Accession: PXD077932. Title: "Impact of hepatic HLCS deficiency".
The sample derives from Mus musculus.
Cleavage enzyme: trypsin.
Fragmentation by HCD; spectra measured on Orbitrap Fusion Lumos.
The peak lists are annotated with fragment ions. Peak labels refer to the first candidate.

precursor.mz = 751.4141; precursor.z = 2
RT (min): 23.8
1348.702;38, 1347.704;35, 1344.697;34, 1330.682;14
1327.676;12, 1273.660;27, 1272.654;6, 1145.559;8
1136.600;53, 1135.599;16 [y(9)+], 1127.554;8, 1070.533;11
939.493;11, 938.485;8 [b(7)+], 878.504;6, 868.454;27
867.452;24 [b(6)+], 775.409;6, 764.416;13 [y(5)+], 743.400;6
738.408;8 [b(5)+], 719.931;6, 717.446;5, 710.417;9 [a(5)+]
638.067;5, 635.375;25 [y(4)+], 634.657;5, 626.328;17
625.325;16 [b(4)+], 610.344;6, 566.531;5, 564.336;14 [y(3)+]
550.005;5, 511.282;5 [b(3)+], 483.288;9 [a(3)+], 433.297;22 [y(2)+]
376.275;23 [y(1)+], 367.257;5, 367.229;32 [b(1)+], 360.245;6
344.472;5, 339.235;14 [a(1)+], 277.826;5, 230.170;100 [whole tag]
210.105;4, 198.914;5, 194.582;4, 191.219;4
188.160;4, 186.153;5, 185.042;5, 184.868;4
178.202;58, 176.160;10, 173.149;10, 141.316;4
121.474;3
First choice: (tmt)-HGSNLEAMGK(tmt) (near certain)
Modifications: a TMT 6/10/11-plex tag on the N-terminus and a TMT 6/10/11-plex tag on K10
Chemical formula: C58[13C]8H110N16[15N]2O19S
Theoretical neutral mass: 1500.8124 Da
Mass error: +0.8 ppm
Matched intensity: 41%
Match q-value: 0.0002
Measured neutral mass: 1500.814 Da
Order not shown by the fragments: G2-S3